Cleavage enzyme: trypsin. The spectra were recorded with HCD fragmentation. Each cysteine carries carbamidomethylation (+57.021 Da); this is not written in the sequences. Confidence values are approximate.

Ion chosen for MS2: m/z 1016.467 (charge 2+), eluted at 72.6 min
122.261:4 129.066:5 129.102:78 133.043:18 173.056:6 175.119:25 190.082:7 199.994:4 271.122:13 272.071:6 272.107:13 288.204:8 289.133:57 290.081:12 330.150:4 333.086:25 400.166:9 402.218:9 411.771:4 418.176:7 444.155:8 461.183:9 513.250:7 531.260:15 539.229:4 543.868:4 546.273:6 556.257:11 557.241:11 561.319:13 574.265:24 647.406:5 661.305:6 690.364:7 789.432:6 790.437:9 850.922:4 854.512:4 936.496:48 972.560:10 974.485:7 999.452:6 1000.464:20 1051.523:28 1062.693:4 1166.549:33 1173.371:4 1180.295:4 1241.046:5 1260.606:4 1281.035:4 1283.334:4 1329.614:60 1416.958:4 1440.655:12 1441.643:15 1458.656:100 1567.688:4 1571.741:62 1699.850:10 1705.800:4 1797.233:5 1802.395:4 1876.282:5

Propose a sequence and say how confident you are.
1. (+43.01)-ECKIEYDDFVECLLR (0.90)

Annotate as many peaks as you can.
133.043 = Imm-C(cam) | 173.056 = b1 | 175.119 = y1 | 272.071 = internal EC-H2O | 288.204 = y2 | 289.133 = internal CK | 290.081 = internal EC | 333.086 = b2 | 402.218 = internal CKI | 444.155 = b3-NH3 | 461.183 = b3 | 531.260 = internal CKIE | 546.273 = a4 | 556.257 = b4-H2O | 557.241 = b4-NH3 | 561.319 = y4 | 574.265 = b4 | 690.364 = y5 | 789.432 = y6 | 936.496 = y7 | 1051.523 = y8 | 1166.549 = y9 | 1329.614 = y10 | 1440.655 = y11-H2O | 1441.643 = y11-NH3 | 1458.656 = y11 | 1571.741 = y12 | 1699.850 = y13

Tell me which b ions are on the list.
b1, b2, b3 and b4.

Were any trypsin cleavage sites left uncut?
1, on the C-terminal side of K3.